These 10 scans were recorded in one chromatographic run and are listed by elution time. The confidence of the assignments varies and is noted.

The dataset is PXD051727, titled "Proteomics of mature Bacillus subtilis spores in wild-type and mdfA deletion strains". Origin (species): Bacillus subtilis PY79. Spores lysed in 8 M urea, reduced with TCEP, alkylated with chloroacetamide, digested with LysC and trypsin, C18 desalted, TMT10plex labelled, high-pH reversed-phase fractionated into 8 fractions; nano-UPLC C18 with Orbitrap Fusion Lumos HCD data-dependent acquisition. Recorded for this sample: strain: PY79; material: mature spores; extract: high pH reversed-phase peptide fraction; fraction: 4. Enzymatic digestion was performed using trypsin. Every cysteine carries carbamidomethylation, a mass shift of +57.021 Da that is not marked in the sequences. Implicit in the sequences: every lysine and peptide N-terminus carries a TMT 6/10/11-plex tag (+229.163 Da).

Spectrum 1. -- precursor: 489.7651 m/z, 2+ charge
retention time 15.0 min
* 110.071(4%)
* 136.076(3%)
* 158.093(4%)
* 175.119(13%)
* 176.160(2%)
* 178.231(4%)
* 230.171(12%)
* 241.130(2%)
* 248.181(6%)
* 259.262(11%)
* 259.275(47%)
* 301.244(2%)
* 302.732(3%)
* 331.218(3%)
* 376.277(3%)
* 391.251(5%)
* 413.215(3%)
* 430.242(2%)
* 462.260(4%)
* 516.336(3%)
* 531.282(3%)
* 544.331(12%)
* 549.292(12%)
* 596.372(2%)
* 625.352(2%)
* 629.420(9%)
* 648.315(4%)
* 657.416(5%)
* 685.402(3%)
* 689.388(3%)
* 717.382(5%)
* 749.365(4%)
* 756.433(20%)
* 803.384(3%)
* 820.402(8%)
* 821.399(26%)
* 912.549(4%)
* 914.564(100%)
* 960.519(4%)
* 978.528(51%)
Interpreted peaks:
158.093 → y1-NH3
175.119 → y1
230.171 → whole tag
331.218 → b1
413.215 → y4-NH3
430.242 → y4
462.260 → b2
531.282 → b3-H2O
549.292 → b3
648.315 → y6
689.388 → a5
717.382 → b5
978.528 → p
Possible sequences:
  TMSPASR, strong
Formula: C37[13C]4H72N11[15N]O13S
Matched intensity: 29%
Bonds covered: 5 of 6
Protein match: Putative aldehyde dehydrogenase DhaS (dhaS, O34660)
Residues: 77-83

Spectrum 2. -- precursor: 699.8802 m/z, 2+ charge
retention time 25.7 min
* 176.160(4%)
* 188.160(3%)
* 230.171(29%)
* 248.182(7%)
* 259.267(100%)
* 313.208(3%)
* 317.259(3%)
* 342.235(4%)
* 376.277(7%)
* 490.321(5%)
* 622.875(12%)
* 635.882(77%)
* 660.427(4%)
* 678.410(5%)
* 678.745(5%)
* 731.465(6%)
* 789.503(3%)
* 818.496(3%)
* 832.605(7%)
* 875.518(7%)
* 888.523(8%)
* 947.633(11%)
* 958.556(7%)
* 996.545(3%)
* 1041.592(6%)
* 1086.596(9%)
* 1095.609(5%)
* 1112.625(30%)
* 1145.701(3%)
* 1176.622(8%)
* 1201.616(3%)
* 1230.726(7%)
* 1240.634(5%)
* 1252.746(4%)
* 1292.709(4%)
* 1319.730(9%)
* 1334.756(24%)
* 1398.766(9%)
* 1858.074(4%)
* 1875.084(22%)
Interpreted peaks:
230.171 → whole tag
376.277 → y1
490.321 → y2
660.427 → y4
731.465 → y5
818.496 → y6
875.518 → y7
958.556 → y8-CH4SO
Possible sequences:
  M[Oxidation]M[Oxidation]GSAGLNK, strong
Formula: C52[13C]8H105N13[15N]2O18S2
Matched intensity: 14%
Bonds covered: 6 of 8
Protein match: Uncharacterized protein YwdI (ywdI, P39617)
Residues: 76-84

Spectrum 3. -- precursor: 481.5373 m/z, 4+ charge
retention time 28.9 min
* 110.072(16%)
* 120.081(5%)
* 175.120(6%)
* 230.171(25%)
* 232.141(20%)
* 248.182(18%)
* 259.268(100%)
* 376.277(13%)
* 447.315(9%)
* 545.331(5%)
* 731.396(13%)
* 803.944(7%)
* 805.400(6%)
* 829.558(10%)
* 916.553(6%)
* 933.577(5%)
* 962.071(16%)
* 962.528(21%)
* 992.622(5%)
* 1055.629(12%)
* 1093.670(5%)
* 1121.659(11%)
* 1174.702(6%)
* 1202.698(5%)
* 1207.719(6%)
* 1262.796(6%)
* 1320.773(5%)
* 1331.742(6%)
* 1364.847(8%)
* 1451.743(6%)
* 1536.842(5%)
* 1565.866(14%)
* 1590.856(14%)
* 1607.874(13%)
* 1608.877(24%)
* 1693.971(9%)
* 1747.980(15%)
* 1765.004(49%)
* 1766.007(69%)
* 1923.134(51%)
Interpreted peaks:
120.081 → F immonium
230.171 → whole tag
376.277 → y1
447.315 → y2
916.553 → b4
962.071 → p++
1055.629 → b5-NH3
1202.698 → b6-NH3
1331.742 → b7-NH3
1364.847 → y7
1923.134 → p
Possible sequences:
  EAEKRFEQAK, strong
Formula: C77[13C]12H146N19[15N]3O24
Matched intensity: 24%
Bonds covered: 4 of 9
Protein match: Probable superoxide dismutase [Fe] (sodF, O35023)
Residues: 265-274

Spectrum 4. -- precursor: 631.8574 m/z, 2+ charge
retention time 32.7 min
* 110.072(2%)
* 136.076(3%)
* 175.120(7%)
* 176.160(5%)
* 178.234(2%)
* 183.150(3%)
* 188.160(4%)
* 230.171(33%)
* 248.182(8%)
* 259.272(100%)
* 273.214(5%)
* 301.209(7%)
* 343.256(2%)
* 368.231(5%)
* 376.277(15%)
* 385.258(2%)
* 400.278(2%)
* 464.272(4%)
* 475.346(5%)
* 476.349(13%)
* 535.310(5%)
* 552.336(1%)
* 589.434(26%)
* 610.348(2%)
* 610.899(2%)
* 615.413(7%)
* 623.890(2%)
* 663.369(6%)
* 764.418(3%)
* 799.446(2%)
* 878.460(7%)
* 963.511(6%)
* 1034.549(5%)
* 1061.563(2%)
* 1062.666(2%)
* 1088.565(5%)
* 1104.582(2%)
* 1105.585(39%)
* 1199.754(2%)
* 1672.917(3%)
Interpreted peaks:
136.076 → Y immonium
175.120 → y1
230.171 → whole tag
273.214 → a1
301.209 → b1
368.231 → y3-NH3
385.258 → y3
464.272 → b2
535.310 → b3
663.369 → b4
764.418 → b5
799.446 → y7
878.460 → b6
Possible sequences:
  AYAQTNPLR, very strong
Formula: C53[13C]4H92N15[15N]O16
Matched intensity: 25%
Bonds covered: 7 of 8
Protein match: Protein translocase subunit SecA (secA, P28366)
Residues: 742-750

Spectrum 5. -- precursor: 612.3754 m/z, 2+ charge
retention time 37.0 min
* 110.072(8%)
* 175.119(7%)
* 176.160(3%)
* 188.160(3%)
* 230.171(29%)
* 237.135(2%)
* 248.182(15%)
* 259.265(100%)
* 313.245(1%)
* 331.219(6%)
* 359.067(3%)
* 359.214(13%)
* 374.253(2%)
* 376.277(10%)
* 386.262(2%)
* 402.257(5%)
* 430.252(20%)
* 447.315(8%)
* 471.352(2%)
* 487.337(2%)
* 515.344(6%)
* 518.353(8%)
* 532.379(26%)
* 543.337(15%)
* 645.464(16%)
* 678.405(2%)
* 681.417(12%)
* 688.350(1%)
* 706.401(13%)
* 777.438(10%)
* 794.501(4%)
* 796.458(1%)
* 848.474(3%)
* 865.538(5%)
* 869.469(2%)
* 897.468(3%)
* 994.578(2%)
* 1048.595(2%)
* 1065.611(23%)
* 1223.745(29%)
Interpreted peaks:
230.171 → whole tag
331.219 → a1
359.214 → b1
376.277 → y1
402.257 → a2
430.252 → b2
447.315 → y2
515.344 → a3
518.353 → y3
543.337 → b3
678.405 → a4
681.417 → y4
706.401 → b4
777.438 → b5
794.501 → y5
848.474 → b6
865.538 → y6
1223.745 → p
Possible sequences:
  EAIYAAK, very strong
Formula: C51[13C]8H96N10[15N]2O15
Matched intensity: 47%
Bonds covered: 6 of 6
Protein match: Pyridoxine kinase (pdxK, P39610)
Residues: 234-240

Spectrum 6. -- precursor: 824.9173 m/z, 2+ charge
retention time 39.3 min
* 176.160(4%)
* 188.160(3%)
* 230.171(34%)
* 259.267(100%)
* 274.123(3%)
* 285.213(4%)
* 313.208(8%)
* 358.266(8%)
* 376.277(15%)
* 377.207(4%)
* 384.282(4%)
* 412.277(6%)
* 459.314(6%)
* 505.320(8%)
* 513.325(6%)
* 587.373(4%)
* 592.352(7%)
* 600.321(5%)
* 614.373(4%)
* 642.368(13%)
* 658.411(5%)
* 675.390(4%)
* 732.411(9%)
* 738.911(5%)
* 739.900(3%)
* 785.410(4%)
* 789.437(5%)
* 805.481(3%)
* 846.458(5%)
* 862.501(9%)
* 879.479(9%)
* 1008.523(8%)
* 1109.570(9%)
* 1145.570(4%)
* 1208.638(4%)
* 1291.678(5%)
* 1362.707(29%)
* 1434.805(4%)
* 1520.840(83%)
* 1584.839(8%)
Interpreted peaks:
230.171 → whole tag
358.266 → y1-H2O
376.277 → y1
377.207 → b1
412.277 → b2-CH4SO
505.320 → y2
513.325 → b3-CH4SO
592.352 → y3
642.368 → b4-CH4SO
675.390 → y4-CH4SO
732.411 → y5-CH4SO
789.437 → b5-CH4SO
846.458 → b6-CH4SO
879.479 → y6-CH4SO
1008.523 → y7-CH4SO
1109.570 → y8-CH4SO
1208.638 → y9-CH4SO
Possible sequences:
  M[Oxidation]VTEFGM[Oxidation]SEK, strong
Formula: C65[13C]8H119N13[15N]2O23S2
Matched intensity: 33%
Bonds covered: 4 of 9
Protein match: ATP-dependent zinc metalloprotease FtsH (ftsH, P37476)
Residues: 510-519

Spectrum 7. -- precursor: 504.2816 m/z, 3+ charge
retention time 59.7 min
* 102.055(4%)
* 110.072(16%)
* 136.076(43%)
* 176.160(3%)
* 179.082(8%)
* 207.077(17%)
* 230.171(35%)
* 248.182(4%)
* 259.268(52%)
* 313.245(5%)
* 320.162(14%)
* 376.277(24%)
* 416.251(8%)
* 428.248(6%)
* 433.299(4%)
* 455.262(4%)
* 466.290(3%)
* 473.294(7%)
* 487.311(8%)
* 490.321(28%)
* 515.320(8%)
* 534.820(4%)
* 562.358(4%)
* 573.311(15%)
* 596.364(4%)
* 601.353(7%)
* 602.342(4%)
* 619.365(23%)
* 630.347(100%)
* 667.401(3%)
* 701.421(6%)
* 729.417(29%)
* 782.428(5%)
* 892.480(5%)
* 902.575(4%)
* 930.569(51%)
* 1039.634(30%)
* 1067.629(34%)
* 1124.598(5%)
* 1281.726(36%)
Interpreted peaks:
102.055 → E immonium
136.076 → Y immonium
230.171 → whole tag
376.277 → y1
416.251 → b1
473.294 → y2-NH3
490.321 → y2
515.320 → b2
601.353 → y3-H2O
619.365 → y3
630.347 → b3
701.421 → a4
729.417 → b4
782.428 → y4
892.480 → b5
Possible sequences:
  WVDVYENK, very strong
Formula: C65[13C]8H109N13[15N]2O19
Matched intensity: 49%
Bonds covered: 7 of 7
Protein match: Oligopeptidase PepF (pepF, O31605)
Residues: 415-422

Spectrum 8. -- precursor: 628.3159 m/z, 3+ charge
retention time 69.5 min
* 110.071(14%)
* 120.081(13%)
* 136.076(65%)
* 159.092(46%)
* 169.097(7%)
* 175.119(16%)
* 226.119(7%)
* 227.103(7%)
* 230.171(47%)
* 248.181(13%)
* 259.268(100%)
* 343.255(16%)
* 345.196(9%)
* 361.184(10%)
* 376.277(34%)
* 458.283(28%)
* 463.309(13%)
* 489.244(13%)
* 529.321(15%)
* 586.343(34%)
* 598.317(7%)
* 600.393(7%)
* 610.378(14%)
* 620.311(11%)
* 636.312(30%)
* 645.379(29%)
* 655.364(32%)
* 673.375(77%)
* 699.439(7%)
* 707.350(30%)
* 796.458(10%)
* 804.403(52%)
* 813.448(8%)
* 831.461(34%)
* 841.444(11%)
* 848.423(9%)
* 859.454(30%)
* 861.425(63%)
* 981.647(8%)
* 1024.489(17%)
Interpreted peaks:
120.081 → F immonium
136.076 → Y immonium
159.092 → W immonium
169.097 → internal PA
175.119 → y1
226.119 → internal GPA
230.171 → whole tag
343.255 → b1
361.184 → y3
458.283 → b2
489.244 → y4
529.321 → b3
586.343 → b4
636.312 → y5
645.379 → a5
655.364 → b5-H2O
673.375 → b5
707.350 → y6
804.403 → y7
831.461 → a6
841.444 → b6-H2O
859.454 → b6
861.425 → y8
1024.489 → y9
Possible sequences:
  LDAGSWYGPAFQGER, very strong
Formula: C83[13C]4H124N21[15N]O25
Matched intensity: 73%
Bonds covered: 13 of 14
Protein match: Putative glycerophosphodiester phosphodiesterase YhdW (yhdW, O07592)
Residues: 73-87

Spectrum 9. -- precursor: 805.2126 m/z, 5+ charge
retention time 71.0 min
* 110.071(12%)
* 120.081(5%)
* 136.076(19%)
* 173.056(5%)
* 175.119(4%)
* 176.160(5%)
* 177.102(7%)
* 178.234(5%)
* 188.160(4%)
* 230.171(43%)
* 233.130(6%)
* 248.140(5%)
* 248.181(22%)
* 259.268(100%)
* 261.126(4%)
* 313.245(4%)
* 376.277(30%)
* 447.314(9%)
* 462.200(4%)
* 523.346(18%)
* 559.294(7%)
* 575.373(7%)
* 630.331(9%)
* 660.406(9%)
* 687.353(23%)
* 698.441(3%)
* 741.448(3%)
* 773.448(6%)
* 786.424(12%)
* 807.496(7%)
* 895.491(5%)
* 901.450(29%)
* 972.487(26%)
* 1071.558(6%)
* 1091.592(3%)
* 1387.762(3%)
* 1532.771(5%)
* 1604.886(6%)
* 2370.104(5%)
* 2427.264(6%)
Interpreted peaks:
110.071 → H immonium
120.081 → F immonium
136.076 → Y immonium
230.171 → whole tag
261.126 → internal M[Oxidation]L
376.277 → y1
523.346 → y2
559.294 → b3
630.331 → b4
660.406 → y3
687.353 → b5
786.424 → b6
895.491 → internal PYYNK
901.450 → b7
972.487 → b8
1071.558 → b9
1091.592 → y7-CH4SO
1532.771 → y11-CH4SO
2427.264 → y16-CH4SO
Possible sequences:
  AEEAGVDAVM[Oxidation]LVTPYYNKPSQEGM[Oxidation]YQHFK, strong
Formula: C172[13C]12H280N39[15N]3O54S2
Matched intensity: 55%
Bonds covered: 10 of 28
Protein match: 4-hydroxy-tetrahydrodipicolinate synthase (dapA, Q04796)
Residues: 93-121

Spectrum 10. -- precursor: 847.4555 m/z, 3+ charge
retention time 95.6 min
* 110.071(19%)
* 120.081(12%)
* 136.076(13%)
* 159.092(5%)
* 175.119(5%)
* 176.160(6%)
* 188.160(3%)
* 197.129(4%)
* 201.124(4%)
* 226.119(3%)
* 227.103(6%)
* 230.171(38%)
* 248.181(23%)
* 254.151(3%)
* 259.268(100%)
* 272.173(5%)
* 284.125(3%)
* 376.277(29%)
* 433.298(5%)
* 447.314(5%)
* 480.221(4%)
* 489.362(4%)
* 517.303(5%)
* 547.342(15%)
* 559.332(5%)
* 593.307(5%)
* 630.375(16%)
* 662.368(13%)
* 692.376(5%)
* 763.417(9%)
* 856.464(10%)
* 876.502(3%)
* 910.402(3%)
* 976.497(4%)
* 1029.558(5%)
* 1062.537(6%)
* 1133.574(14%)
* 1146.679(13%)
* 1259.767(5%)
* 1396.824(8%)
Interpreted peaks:
120.081 → F immonium
159.092 → W immonium
230.171 → whole tag
376.277 → y1
976.497 → b8
Possible sequences:
  GAVADEFGWTTEVAALTESK, weak
  LVHEVTTSNSDLTYVEFK, very weak